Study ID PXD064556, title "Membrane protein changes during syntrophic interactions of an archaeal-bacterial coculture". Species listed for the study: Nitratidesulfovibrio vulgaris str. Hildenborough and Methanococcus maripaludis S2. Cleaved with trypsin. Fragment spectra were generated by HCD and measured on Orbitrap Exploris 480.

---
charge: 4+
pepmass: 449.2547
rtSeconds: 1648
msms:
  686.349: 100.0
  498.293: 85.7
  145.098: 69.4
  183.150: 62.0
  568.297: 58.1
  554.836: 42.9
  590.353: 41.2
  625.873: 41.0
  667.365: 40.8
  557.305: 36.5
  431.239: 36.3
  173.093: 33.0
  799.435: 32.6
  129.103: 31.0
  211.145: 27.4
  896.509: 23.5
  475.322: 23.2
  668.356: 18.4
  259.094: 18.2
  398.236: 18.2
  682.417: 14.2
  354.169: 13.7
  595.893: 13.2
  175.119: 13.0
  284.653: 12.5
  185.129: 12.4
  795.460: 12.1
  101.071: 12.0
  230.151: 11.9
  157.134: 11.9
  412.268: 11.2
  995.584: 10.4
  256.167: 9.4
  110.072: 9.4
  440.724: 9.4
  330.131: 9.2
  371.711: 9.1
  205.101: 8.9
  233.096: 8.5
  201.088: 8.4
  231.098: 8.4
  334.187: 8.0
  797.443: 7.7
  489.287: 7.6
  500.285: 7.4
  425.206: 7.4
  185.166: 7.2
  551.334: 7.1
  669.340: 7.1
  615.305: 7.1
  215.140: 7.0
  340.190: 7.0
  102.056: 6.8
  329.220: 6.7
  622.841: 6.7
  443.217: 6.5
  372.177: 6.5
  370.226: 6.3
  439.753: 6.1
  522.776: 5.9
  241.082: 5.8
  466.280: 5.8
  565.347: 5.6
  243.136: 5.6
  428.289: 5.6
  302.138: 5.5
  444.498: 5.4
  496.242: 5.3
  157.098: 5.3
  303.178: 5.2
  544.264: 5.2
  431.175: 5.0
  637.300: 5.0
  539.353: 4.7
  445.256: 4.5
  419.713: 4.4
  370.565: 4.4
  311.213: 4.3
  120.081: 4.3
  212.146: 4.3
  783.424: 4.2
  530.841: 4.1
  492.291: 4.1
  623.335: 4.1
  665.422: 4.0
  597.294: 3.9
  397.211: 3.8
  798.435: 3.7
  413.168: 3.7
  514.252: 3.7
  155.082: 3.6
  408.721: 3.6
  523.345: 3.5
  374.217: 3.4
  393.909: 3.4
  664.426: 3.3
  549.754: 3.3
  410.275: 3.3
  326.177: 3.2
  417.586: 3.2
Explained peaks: 175.119: y1, 303.178: y3, 374.217: y4, 431.239: y5, 568.297: y6, 284.653: y6^2, 667.365: y7, 334.187: y7^2, 795.460: y8, 398.236: y8^2, 896.509: y9, 995.584: y10, 498.293: y10^2, 554.836: y11^2, 370.226: y11^3, 590.353: y12^2, 393.909: y12^3, 625.873: y13^2, 417.586: y13^3, 682.417: y14^2, 173.093: b2, 302.138: b3, 431.175: b4, 544.264: b5, 615.305: b6, 686.349: b7, 799.435: b8, 439.753: y9-H2O^2, 489.287: y10-H2O^2, 155.082: b2-H2O, 413.168: b4-H2O, 597.294: b6-H2O, 145.098: a2, 157.134: int LA-CO, 185.129: int LA, 201.088: int AE, 215.140: int EL-CO, 230.151: int TK, 231.098: int EE-CO, 241.082: int EE-H2O, 243.136: int EL, 256.167: int LAA, 259.094: int EE, 329.220: int VTK, 330.131: int AEE, 354.169: int EEL-H2O, 372.177: int EEL, 428.289: int VTKV, 443.217: int AEEL, 466.280: int TKVH, 102.056: imm(E), 110.072: imm(H)
Matches:
#1 TAEELAAIVTKVHGAGAR | firm
Mods: none
Calculated monoisotopic mass: 1792.9795 Da
Error: +5.6 ppm
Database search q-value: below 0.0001
Source protein: Dehydrogenase, FMN-dependent family (DVU_2784, Q727S1)
Residues whose order the peaks leave open: T1-A2, G16-A17